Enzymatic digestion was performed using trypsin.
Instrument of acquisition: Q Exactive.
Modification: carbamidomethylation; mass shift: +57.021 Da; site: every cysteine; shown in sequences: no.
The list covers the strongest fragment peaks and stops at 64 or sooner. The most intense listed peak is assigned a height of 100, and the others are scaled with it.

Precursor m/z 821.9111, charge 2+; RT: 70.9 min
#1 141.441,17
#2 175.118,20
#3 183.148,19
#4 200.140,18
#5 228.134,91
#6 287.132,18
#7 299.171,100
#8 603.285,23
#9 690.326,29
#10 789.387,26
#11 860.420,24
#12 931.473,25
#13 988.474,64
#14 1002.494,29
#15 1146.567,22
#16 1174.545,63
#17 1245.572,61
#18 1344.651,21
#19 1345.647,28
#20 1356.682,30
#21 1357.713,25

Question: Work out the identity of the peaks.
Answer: {"299.171": "b3", "228.134": "b2", "1174.545": "y13", "1245.572": "y14", "690.326": "y7", "1002.494": "y11", "1345.647": "y15 M+1", "789.387": "y8", "931.473": "y10", "860.420": "y9", "603.285": "y6", "1344.651": "y15", "175.118": "y1", "200.140": "a2"}

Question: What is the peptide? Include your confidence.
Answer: NLAVAGDAAAVSGGEGQR (99%)

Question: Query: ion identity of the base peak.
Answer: The peak at m/z 299.171 belongs to b3, i.e. the first 3 residues (NLA), charge 1+.